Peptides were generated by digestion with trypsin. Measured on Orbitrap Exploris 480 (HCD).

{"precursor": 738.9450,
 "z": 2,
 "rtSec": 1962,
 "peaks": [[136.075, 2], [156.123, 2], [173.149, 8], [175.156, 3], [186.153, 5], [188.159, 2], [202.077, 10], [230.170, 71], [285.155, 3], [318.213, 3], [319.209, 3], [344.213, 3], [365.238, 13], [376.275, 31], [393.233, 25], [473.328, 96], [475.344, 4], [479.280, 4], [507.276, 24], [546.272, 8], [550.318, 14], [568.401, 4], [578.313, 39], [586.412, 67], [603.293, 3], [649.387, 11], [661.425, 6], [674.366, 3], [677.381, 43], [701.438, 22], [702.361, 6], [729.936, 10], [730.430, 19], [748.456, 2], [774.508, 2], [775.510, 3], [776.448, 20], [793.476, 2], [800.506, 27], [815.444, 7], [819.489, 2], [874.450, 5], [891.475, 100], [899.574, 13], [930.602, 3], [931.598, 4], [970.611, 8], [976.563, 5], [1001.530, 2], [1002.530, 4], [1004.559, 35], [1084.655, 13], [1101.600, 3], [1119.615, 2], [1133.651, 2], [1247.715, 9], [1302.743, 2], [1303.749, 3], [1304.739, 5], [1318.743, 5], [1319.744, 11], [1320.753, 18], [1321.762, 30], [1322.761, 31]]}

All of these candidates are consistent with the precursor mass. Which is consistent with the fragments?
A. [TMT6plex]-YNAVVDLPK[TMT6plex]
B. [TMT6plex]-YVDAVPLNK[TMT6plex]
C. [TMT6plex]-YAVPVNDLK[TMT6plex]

A ([TMT6plex]-YNAVVDLPK[TMT6plex]). Matched ions (b and y): 15 for A, 4 for B and 4 for C.

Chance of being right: 0.99
Matched peaks: {"immonium Y": 136.075, "tag ion": 230.170, "internal NAV": 285.155, "a1": 365.238, "y1": 376.275, "b1": 393.233, "y2": 473.328, "a2": 479.280, "b2": 507.276, "a3": 550.318, "y3-H2O": 568.401, "b3": 578.313, "y3": 586.412, "a4": 649.387, "b4": 677.381, "y4": 701.438, "precursor-H2O 2+": 729.936, "precursor-NH3 2+": 730.430, "a5": 748.456, "b5": 776.448, "y5": 800.506, "b6-NH3": 874.450, "b6": 891.475, "y6": 899.574, "y7": 970.611, "a7": 976.563, "b7": 1004.559, "y8": 1084.655}